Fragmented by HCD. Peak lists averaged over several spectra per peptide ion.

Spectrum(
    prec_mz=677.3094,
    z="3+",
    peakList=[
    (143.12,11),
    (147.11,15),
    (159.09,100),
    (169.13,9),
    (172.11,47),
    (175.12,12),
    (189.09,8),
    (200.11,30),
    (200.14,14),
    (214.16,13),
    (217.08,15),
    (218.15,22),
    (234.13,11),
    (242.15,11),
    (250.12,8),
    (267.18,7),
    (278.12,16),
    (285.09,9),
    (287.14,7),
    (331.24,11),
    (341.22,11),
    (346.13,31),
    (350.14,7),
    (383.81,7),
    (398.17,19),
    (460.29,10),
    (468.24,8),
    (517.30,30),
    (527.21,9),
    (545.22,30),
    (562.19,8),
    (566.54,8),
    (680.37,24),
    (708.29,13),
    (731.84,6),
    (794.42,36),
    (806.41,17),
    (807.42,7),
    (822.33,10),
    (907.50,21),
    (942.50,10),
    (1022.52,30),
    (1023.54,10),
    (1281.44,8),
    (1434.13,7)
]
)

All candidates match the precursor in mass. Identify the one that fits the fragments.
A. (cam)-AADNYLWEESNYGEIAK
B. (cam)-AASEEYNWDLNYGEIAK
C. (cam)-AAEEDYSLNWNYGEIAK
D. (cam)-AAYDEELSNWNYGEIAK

Choose B, (cam)-AASEEYNWDLNYGEIAK. Matching the b and y ions to the spectrum gives 8 for A, 14 for B, 8 for C and 8 for D.

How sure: very high
Assigned peaks: {"147.11": "y1", "159.09": "Imm-W", "172.11": "a2", "189.09": "int SE-CO", "200.11": "b2", "200.14": "y2-H2O", "217.08": "int SE", "218.15": "y2", "250.12": "int YN-CO", "278.12": "int YN", "287.14": "b3", "331.24": "y3", "346.13": "int SEE", "350.14": "int YGE", "398.17": "b4-H2O", "460.29": "y4", "517.30": "y5", "527.21": "b5-H2O", "545.22": "b5", "680.37": "y6", "708.29": "b6", "794.42": "y7", "822.33": "b7", "907.50": "y8", "1022.52": "y9", "1023.54": "y9 M+1"}